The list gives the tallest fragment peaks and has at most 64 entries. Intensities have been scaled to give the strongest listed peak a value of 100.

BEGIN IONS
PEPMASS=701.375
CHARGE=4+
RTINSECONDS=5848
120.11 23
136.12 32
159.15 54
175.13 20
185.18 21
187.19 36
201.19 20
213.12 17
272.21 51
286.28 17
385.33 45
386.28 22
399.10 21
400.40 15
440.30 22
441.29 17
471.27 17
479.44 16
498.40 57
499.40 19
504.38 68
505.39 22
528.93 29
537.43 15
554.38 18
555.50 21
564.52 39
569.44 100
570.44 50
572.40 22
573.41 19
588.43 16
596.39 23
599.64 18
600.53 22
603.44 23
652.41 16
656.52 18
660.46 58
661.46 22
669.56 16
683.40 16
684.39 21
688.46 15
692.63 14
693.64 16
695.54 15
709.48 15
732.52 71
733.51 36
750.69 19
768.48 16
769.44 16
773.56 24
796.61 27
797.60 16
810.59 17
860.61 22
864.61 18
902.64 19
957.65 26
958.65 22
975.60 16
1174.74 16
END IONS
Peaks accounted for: {"136.12": "immonium Y", "159.15": "a2", "175.13": "y1", "187.19": "b2", "272.21": "y2", "286.28": "b3", "385.33": "y3", "400.40": "b4", "471.27": "b5", "498.40": "y4", "499.40": "y4 M+1", "554.38": "b6-H2O", "569.44": "y5", "570.44": "y5 M+1", "572.40": "b6", "652.41": "b7-NH3", "660.46": "y11++", "669.56": "b7", "732.52": "y6", "733.51": "y6 M+1", "768.48": "b8", "860.61": "y7", "864.61": "b16++ or b9-NH3"}
Likeliest peptide: SVVNATPVILTQM[+15.9949]LDETNQYALLPR (confidence 99%)
Formula: C123H204N32O40S | Calculated monoisotopic mass: 2801.4633 Da | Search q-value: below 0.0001 | Taxon: Toxoplasma gondii | Precursor neutral mass: 2801.471 Da | Order not fixed by the main ion series: S1-V2, I9-L14, D15-N18

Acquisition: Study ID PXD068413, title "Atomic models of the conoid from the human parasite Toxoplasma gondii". Species sampled: Toxoplasma gondii. The protein sample was treated with trypsin for digestion. Instrument | Orbitrap Eclipse. The fragment scans are low resolution (about ±0.5 m/z).